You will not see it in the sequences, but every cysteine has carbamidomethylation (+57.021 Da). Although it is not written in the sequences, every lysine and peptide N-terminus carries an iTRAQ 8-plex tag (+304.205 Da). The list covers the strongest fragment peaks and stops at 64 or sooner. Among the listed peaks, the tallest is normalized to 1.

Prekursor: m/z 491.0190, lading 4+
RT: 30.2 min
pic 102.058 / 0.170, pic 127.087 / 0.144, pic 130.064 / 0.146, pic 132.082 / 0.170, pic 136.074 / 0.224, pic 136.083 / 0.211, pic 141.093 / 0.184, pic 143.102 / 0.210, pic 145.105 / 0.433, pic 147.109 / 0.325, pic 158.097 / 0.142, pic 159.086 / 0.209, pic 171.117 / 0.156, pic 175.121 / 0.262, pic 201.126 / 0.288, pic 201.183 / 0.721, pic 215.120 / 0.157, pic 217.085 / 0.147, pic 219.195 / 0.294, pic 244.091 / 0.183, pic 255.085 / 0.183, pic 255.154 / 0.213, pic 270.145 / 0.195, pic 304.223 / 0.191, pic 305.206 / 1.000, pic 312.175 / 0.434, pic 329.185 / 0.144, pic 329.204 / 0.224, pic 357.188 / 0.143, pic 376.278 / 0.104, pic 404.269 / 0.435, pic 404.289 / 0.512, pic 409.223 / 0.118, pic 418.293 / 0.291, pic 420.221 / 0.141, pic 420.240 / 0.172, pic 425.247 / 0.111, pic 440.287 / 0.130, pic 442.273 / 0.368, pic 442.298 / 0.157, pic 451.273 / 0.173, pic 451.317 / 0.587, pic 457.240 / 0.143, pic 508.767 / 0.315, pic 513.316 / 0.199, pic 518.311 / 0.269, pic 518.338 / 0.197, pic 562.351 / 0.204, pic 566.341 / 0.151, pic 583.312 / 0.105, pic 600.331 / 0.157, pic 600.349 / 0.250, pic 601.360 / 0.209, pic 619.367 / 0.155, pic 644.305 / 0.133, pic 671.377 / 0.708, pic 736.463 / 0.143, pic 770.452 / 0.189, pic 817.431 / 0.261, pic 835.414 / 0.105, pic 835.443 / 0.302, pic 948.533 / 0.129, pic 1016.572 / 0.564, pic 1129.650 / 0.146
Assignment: VNTTDLNEVASAIGPR
Chance of being right: 99%
PTMs: only the fixed ones | Formula: C76[13C]7H141N24[15N]O29 | Monoisotopic mass: 1960.0532 Da | Error: -3.2 ppm | Bond coverage: 9 of 15 | Protein's organism: Arachis hypogaea | Neutral mass: 1960.047 Da | Order not shown by the fragments: V1-T3, T4-D5, N7-E8, I13-P15
Interpreted peaks: 671.38 (y7), 442.27 (y4), 835.44 (b5), 175.12 (y1), 817.43 (b5-H2O), 600.35 (y6), 601.36 (b3-H2O), 513.32 (y5), 770.45 (y8), 619.37 (b3), 329.19 (int(VASA)), 948.53 (b6), 425.25 (y4-NH3), 583.31 (y6-NH3)

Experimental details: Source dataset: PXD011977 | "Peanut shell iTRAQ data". Sampled organism(s): Arachis hypogaea. The protease used was trypsin. The peptides were measured on TripleTOF 5600.